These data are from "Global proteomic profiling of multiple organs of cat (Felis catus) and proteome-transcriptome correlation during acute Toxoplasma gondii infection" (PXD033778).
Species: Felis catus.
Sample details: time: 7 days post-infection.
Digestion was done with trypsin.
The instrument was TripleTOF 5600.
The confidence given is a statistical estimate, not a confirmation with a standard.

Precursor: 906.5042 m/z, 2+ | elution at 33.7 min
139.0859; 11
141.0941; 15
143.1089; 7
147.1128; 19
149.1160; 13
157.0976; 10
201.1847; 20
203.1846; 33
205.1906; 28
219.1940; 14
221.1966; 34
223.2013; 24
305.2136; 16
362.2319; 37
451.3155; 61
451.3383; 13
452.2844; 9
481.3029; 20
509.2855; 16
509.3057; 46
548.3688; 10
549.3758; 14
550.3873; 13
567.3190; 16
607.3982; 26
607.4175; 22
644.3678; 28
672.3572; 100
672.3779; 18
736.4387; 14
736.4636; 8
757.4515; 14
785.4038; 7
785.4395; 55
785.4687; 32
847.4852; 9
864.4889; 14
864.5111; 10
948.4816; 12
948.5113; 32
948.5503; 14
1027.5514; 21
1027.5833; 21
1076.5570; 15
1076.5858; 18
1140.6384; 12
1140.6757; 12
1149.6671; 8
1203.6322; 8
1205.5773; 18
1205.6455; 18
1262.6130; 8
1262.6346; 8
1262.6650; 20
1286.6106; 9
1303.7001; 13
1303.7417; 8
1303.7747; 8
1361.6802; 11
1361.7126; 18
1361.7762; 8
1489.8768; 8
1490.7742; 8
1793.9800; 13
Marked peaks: {"157.10": "int GV", "305.21": "whole tag", "362.23": "b1", "451.32": "y1", "481.30": "a2", "509.31": "b2", "550.39": "y2", "607.42": "y3", "644.37": "a3", "672.36": "b3", "736.44": "y4", "757.45": "a4", "785.44": "b4", "847.49": "y5-NH3", "864.51": "y5", "948.51": "b5", "1027.58": "y6", "1076.59": "b6", "1140.64": "y7", "1262.63": "b8", "1303.70": "y8", "1361.71": "b9"}
Putative peptide: [iTRAQ8plex]-GFYIYQEGVK[iTRAQ8plex]
Confidence: 0.99
Theoretical neutral mass: 1811.0079 Da; Precursor mass error: -7.7 ppm; Intensity explained: 48%; Cleavages seen: 9 of 9; Source protein: enoyl-CoA hydratase (HADHA, A0ABI7XMS2); Protein positions: 635-644; Organism: Felis catus